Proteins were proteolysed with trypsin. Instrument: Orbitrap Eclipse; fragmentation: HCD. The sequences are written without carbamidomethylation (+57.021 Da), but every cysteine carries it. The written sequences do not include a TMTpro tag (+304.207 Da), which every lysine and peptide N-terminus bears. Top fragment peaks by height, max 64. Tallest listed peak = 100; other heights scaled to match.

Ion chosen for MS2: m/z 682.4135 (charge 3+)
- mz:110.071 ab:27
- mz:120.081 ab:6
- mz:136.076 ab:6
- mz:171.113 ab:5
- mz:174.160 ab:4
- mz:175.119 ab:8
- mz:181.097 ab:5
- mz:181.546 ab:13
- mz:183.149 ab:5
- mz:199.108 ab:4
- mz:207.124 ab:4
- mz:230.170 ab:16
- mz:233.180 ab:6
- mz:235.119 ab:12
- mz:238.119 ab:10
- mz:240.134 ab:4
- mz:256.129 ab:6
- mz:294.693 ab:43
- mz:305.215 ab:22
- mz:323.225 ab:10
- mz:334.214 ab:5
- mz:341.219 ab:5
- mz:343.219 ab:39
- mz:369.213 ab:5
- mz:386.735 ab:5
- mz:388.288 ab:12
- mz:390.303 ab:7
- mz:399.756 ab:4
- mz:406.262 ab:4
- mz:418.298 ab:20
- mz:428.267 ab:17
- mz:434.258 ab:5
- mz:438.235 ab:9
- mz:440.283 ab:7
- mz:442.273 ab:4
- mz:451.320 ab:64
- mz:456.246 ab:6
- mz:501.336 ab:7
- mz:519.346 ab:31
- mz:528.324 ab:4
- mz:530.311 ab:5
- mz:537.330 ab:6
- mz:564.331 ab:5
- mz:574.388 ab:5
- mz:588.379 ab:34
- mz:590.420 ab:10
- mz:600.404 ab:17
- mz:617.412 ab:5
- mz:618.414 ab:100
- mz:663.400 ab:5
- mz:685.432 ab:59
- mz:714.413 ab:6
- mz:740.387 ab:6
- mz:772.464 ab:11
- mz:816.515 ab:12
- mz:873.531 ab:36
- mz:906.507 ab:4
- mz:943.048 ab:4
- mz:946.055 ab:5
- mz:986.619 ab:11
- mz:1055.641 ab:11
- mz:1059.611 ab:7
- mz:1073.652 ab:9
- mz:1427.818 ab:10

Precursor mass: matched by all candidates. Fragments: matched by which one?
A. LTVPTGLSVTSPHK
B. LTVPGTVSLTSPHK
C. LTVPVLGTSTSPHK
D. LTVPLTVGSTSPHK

A = LTVPTGLSVTSPHK.

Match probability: 99%
Annotated peaks:
- 451.320: y1
- 588.379: y2
- 294.693: y2^2
- 685.432: y3
- 343.219: y3^2
- 772.464: y4
- 386.735: y4^2
- 1059.611: y7
- 530.311: y7^2
- 1427.818: y11
- 714.413: y11^2
- 418.298: b1
- 519.346: b2
- 618.414: b3
- 816.515: b5
- 873.531: b6
- 986.619: b7
- 1073.652: b8
- 501.336: b2-H2O
- 600.404: b3-H2O
- 1055.641: b8-H2O
- 390.303: a1
- 590.420: a3
- 171.113: int. GL
- 181.097: int. PT-H2O
- 199.108: int. PT
- 207.124: int. PH-CO
- 235.119: int. PH
- 238.119: int. PTG-H2O
- 256.129: int. PTG
- 369.213: int. PTGL
- 456.246: int. PTGLS
- 110.071: immonium H
- 305.215: cleaved tag